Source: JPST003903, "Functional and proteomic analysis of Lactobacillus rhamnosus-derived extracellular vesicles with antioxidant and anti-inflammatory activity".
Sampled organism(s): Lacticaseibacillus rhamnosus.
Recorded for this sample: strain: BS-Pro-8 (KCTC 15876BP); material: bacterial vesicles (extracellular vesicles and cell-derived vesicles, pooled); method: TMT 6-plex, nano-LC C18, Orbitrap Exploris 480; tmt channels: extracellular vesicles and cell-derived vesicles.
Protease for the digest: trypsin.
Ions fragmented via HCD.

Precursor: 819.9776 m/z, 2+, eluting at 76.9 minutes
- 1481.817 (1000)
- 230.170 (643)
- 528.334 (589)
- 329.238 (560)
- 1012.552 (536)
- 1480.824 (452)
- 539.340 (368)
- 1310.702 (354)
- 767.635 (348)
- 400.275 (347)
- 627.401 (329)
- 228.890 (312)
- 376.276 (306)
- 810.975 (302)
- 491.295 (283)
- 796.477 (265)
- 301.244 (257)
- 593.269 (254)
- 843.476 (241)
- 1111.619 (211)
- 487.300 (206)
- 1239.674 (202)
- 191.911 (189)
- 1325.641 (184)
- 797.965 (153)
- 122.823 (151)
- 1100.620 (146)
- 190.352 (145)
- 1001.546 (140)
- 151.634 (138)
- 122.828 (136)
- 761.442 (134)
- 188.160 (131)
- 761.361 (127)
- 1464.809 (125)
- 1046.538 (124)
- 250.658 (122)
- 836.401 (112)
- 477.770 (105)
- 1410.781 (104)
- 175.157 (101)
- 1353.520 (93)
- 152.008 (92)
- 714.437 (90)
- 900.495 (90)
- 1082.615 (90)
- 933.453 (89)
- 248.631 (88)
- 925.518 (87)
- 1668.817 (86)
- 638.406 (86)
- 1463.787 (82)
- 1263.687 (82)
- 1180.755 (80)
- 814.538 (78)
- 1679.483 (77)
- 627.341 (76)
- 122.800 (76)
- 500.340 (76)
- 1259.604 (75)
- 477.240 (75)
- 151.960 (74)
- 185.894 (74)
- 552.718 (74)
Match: [TMT6plex]-VAQVSEGTVYK[TMT6plex] (confidence 0.99)
Mods: a TMT 6/10/11-plex tag on the N-terminus and a TMT 6/10/11-plex tag on K11
Formula: C68[13C]8H125N15[15N]2O22
Monoisotopic mass: 1637.9394 Da
Error: +0.8 ppm
Matched intensity: 49%
Measured neutral mass: 1637.941 Da
Order not fixed by the main ion series: none
Marked peaks: 230.170 -> intact tag, 528.334 -> b3, 329.238 -> b1, 1012.552 -> y7, 539.340 -> y2, 1310.702 -> y10, 400.275 -> b2, 627.401 -> b4, 376.276 -> y1, 810.975 -> parent-H2O(2+), 796.477 -> y5, 301.244 -> a1, 843.476 -> b6, 1111.619 -> y8, 1239.674 -> y9, 1100.620 -> b9, 1001.546 -> b8, 714.437 -> b5, 900.495 -> b7, 925.518 -> y6, 638.406 -> y3, 1263.687 -> b10, 500.340 -> a3